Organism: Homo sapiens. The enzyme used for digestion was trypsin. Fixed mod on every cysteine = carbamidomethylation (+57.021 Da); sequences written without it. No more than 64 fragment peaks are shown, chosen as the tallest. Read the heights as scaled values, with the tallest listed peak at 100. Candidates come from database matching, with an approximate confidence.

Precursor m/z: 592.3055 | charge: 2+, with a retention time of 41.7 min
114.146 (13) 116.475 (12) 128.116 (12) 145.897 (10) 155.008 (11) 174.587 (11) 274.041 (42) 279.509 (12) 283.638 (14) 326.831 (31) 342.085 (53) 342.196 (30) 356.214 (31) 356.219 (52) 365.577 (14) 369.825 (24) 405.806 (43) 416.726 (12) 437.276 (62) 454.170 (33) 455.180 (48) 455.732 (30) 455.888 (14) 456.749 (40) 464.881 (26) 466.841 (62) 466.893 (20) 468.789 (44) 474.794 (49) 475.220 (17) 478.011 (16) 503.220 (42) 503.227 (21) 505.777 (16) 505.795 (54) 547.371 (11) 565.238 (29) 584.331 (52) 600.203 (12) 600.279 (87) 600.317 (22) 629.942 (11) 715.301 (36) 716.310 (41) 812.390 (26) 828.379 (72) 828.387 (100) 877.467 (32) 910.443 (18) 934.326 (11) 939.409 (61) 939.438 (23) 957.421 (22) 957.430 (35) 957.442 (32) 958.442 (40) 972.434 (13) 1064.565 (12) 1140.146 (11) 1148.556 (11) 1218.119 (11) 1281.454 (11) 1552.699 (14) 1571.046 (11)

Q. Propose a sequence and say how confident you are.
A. LLEIDPY[+79.9663]LK [99%]

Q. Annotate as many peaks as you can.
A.
356.22 b3
503.23 y3
584.33 b5
600.28 y4
715.30 y5
828.39 y6
939.41 y7-H2O
957.43 y7
958.44 y7 iso1

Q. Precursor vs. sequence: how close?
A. Compared with the calculated m/z (592.3041), the error amounts to +2.3 ppm.

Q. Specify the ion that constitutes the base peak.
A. The signal at m/z 828.387 is annotated y6: the last 6 residues (IDPYLK), charge 1+.